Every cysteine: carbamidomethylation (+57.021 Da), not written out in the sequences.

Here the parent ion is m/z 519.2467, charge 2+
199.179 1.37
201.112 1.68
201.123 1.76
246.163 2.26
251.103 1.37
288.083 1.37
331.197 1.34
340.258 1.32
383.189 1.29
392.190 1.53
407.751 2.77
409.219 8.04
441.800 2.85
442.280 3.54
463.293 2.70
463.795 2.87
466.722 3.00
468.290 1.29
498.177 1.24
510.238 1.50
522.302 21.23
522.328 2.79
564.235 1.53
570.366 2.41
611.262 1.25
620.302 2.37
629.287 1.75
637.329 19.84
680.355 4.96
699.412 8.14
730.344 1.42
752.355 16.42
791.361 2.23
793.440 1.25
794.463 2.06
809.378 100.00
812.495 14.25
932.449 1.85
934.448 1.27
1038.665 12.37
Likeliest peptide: DLGDDLYAR
Estimated probability: 0.99
Modifications: none
Elemental formula: C44H68N12O17
Monoisotopic mass: 1036.4825 Da
Precursor error: -3.6 ppm
Explained intensity: 68%
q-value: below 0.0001
Organism: Caulobacter vibrioides
Cleavage: one end was not made by the enzyme
Stretches of unproven order: D1-L2, Y7-R9
Fragment assignments:
- a2, 201.123
- GDD internal, 288.083
- y3-NH3, 392.190
- y3, 409.219
- b5-H2O, 498.177
- precursor-H2O 2+, 510.238
- y4, 522.302
- b6-H2O, 611.262
- y5-NH3, 620.302
- y5, 637.329
- y6, 752.355
- y7-H2O, 791.361
- y7, 809.378

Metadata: Derived from Caulobacter vibrioides NA1000. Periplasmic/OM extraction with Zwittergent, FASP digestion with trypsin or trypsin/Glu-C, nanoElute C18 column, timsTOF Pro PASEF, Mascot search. The sample: strain: NA1000; medium: PYE. The sample was digested using trypsin. Which instrument? timsTOF Pro.